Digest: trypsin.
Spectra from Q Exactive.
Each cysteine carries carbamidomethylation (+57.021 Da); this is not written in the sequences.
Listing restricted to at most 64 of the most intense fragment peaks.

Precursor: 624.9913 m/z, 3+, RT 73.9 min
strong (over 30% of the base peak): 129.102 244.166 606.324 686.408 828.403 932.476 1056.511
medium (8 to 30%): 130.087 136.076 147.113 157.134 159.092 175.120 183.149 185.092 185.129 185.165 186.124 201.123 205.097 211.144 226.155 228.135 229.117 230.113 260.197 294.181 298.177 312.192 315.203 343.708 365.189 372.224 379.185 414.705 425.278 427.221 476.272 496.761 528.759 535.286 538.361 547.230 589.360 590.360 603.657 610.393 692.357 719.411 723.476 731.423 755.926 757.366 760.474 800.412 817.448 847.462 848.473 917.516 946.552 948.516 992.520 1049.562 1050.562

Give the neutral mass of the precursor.
Take the m/z, subtract 1.00728, multiply what remains by 3, and you get 1871.952 Da.

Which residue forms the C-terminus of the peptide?
K, that is, lysine.

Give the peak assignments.
129.102 → y1-H2O
130.087 → y1-NH3
147.113 → y1
260.197 → y2
298.177 → internal-PLS
343.708 → y6++
379.185 → b6++
414.705 → b7++
427.221 → internal-PLSE
476.272 → y4
528.759 → b9++
547.230 → b4
589.360 → y5
603.657 → prec-CH4SO+++
686.408 → y6
757.366 → b6
800.412 → a7
817.448 → y7
828.403 → b7
932.476 → y8
992.520 → b9-CH4SO
1056.511 → b9

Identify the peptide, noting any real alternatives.
- M(ox)ENRPLALDMPLSELK, probability 99%
Probably co-isolated: GKPTLIIVTTQIAYGAPK, 3+, precursor 624.37. Ions: b2 186.124, y2 244.166, y3 315.203, y4 372.224, y5 535.286, y6 606.324, b6 610.393, y7 719.411, b7 723.476, y8 847.462, y9 948.516, y10 1049.562